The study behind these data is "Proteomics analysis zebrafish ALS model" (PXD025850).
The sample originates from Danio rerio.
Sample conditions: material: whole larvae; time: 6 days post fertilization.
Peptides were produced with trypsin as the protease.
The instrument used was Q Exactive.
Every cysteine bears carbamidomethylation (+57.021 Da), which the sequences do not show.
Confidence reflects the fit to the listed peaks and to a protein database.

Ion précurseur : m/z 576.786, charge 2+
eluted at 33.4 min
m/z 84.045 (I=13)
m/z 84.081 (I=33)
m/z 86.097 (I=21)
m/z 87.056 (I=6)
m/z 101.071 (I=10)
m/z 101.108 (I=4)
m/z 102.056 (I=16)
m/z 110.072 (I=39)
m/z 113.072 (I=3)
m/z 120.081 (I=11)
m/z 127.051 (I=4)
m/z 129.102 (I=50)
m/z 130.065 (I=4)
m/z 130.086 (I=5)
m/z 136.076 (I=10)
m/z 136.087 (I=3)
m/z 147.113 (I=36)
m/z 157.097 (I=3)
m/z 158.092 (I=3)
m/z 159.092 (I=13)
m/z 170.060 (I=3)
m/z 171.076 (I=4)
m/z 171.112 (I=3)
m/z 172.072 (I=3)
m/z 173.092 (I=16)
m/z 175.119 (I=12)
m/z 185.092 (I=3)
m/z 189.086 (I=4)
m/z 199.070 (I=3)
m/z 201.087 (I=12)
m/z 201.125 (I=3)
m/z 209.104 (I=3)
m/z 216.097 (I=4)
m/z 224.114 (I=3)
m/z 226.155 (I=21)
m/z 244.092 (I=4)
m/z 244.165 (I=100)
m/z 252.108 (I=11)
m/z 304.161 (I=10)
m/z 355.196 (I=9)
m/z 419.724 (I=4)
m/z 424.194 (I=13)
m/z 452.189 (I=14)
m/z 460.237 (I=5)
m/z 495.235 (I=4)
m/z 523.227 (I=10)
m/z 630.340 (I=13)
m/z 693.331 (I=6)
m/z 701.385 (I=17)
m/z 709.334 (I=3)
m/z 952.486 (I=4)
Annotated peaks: 84.045 (imm(E-H2O)), 84.081 (imm(K-NH3)), 86.097 (imm(L/I)), 87.056 (imm(N)), 101.108 (imm(K)), 102.056 (imm(E)), 110.072 (imm(H)), 129.102 (y1-H2O), 130.086 (y1-NH3), 147.113 (y1), 171.112 (internal GL), 173.092 (a2), 201.087 (b2), 201.125 (internal LS), 209.104 (internal HA), 216.097 (internal EN-CO), 224.114 (internal NH-CO), 226.155 (y2-H2O), 244.092 (internal EN), 244.165 (y2), 252.108 (internal NH), 355.196 (y3-H2O), 419.724 (y8++), 424.194 (a4), 452.189 (b4), 460.237 (y4), 495.235 (a5), 523.227 (b5), 630.340 (y6), 693.331 (b7), 701.385 (y7), 952.486 (y9)
Top candidate: AENHAGLSEPK [99%]
Molecular formula: C48H77N15O18
Monoisotopic mass: 1151.5571 Da
Matched intensity: 82%
Bonds covered: 7 of 10
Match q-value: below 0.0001
Precursor neutral mass: 1151.557 Da